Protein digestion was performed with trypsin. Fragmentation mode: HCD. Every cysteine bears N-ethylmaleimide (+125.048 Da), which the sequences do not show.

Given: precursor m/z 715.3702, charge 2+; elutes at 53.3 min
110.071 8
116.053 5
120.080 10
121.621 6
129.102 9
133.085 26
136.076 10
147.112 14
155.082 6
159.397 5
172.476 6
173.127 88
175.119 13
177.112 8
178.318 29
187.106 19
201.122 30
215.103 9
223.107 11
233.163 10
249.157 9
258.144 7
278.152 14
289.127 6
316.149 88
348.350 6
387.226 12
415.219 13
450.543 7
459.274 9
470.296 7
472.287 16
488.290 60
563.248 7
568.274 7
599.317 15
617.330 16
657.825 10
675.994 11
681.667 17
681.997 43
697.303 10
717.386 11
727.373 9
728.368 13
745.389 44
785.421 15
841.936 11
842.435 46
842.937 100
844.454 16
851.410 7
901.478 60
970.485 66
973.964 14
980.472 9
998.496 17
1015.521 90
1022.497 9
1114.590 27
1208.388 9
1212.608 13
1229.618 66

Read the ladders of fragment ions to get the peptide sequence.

The 2+ precursor at m/z 715.3702 corresponds to a neutral mass of 1428.726 Da.

Here is the y series, read from the C-terminus and starting from water plus a proton (19.018):
y1 147.112: +128.094 = K
y2 278.152: +131.040 = M
y4 488.290: +210.138 = a gap consistent with L/I + P
y5 617.330: +129.040 = E
y6 745.389: +128.059 = Q
y7 844.454: +99.065 = V
y8 901.478: +57.024 = G
y9 1015.521: +114.043 = N
y10 1114.590: +99.069 = V
y11 1229.618: +115.028 = D
End of the y ladder to MH+: 200.12 = a gap consistent with L/I + S, or T + V

b ions: N-terminus first, starting mass one proton (1.007):
b2 201.122: +200.115 = a gap consistent with L/I + S, or T + V
b3 316.149: +115.027 = D
b4 415.219: +99.070 = V

That gives [200.115 Da]DVNGVQE[210.138 Da]MK; these steps do not settle the rest.

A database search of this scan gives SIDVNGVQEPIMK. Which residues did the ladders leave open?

SI accounts for the 200.115 gap (calc. 200.116).
PI accounts for the 210.138 gap (calc. 210.137).
The peptide's calculated mass is 1428.728 Da.

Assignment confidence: almost certain, 99%
Ions assigned: y1-H2O (129.102) | y1 (147.112) | a2 (173.127) | int(DV-CO) (187.106) | b2 (201.122) | int(DV) (215.103) | y2 (278.152) | b3 (316.149) | a4 (387.226) | b4 (415.219) | y4 (488.290) | b6-H2O (568.274) | y5-H2O (599.317) | y5 (617.330) | y6-H2O (727.373) | y6-NH3 (728.368) | y6 (745.389) | y7 (844.454) | y8 (901.478) | y9-NH3 (998.496) | y9 (1015.521) | y10 (1114.590) | y11 (1229.618)